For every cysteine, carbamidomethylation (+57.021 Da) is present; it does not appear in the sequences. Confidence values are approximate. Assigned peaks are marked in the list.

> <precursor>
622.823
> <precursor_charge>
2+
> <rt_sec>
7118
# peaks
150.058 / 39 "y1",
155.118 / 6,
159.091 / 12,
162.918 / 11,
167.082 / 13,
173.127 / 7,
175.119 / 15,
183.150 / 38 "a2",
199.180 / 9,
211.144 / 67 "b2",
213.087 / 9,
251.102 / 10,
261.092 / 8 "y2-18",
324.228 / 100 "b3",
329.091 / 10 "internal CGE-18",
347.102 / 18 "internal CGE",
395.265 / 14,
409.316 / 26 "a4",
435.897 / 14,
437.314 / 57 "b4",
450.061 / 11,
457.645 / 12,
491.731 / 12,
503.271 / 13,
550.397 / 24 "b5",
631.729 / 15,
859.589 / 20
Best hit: LPILIAQCGEM - 99%
Molecular formula: C54H93N13O16S2 | Intensity explained: 66% | Backbone bonds with an ion: 5 of 10 | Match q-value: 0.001 | Observed mass: 1243.631 Da

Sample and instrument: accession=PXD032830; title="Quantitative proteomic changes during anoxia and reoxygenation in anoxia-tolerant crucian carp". Experimental condition: organism: Carassius carassius. The digesting enzyme was trypsin. Source instrument: Q Exactive.